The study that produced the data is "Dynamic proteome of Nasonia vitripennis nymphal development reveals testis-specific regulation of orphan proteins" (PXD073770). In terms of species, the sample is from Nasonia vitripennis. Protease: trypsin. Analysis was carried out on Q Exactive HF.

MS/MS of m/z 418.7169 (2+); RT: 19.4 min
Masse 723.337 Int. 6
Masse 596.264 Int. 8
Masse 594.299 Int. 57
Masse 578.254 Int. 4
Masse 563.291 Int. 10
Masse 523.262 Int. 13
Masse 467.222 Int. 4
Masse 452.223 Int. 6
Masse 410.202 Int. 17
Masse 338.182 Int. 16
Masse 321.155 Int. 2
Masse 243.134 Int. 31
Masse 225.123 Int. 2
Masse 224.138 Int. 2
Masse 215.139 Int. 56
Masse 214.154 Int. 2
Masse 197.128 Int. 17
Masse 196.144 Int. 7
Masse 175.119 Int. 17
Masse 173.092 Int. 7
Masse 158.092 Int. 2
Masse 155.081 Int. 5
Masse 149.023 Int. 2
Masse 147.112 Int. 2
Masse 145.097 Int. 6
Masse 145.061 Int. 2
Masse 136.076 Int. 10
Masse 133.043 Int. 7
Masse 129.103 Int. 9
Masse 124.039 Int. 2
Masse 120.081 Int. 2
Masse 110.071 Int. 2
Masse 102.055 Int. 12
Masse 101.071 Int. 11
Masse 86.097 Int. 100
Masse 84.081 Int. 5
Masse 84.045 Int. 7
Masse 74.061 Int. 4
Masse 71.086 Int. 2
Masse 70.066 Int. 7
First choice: LEAANYR
How sure: 0.99
Close rivals: none
Molecular formula: C36H57N11O12
Precursor mass error: +0.5 ppm
Backbone bonds with an ion: 6 of 6
Fragment annotation:
Masse 723.337 Int. 6 y6
Masse 596.264 Int. 8 ?
Masse 594.299 Int. 57 y5
Masse 578.254 Int. 4 ?
Masse 563.291 Int. 10 ?
Masse 523.262 Int. 13 y4
Masse 467.222 Int. 4 ?
Masse 452.223 Int. 6 y3
Masse 410.202 Int. 17 precursor-NH3²⁺
Masse 338.182 Int. 16 y2
Masse 321.155 Int. 2 y2-NH3
Masse 243.134 Int. 31 b2
Masse 225.123 Int. 2 b2-H2O
Masse 224.138 Int. 2 ?
Masse 215.139 Int. 56 a2
Masse 214.154 Int. 2 ?
Masse 197.128 Int. 17 ?
Masse 196.144 Int. 7 ?
Masse 175.119 Int. 17 y1
Masse 173.092 Int. 7 ?
Masse 158.092 Int. 2 y1-NH3
Masse 155.081 Int. 5 ?
Masse 149.023 Int. 2 ?
Masse 147.112 Int. 2 ?
Masse 145.097 Int. 6 ?
Masse 145.061 Int. 2 ?
Masse 136.076 Int. 10 immonium Y
Masse 133.043 Int. 7 ?
Masse 129.103 Int. 9 ?
Masse 124.039 Int. 2 ?
Masse 120.081 Int. 2 ?
Masse 110.071 Int. 2 ?
Masse 102.055 Int. 12 immonium E
Masse 101.071 Int. 11 ?
Masse 86.097 Int. 100 immonium L/I
Masse 84.081 Int. 5 ?
Masse 84.045 Int. 7 immonium E-H2O
Masse 74.061 Int. 4 ?
Masse 71.086 Int. 2 ?
Masse 70.066 Int. 7 ?